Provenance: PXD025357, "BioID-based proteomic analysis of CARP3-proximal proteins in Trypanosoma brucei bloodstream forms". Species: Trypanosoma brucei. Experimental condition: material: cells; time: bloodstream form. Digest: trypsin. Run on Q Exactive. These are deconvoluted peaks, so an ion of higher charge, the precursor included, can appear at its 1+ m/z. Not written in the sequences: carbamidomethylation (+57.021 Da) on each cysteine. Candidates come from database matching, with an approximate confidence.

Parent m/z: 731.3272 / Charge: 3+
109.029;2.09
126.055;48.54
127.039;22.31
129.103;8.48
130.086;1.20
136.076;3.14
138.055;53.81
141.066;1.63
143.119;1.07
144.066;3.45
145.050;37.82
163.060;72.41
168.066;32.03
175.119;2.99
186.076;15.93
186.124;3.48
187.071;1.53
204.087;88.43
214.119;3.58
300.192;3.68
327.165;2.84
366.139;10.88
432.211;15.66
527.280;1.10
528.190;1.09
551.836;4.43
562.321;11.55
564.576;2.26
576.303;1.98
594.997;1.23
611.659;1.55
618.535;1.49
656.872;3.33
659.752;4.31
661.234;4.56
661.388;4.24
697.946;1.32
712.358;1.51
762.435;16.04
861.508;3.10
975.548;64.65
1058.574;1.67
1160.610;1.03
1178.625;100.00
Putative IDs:
- N(HexNAc2Hex5)VTVGSATVK [90%]
Modifications: an N-glycan of composition HexNAc2Hex5 on N1; Elemental formula: C87H150N14O50; Error: -1.3 ppm; Bonds covered: 4 of 9; Neutral mass: 2190.960 Da; Order taken from the database: G5-K10
Ion assignments: Y1 = 1178.625, ox HexNAc = 204.087, Y0 = 975.548, ox HexNAc fragment = 138.055, ox HexNAc-2H2O = 168.066, y8 = 762.435, ox HexNAc-H2O = 186.076, y6 = 562.321, ox HexHexNAc = 366.139, y1-H2O = 129.103, y7 = 661.388, int. VTV = 300.192, b2 = 214.119, a2 = 186.124, ox HexNAc fragment = 144.066, y9 = 861.508, b8-H2O = 712.358, y1-NH3 = 130.086, ox Hex2HexNAc = 528.190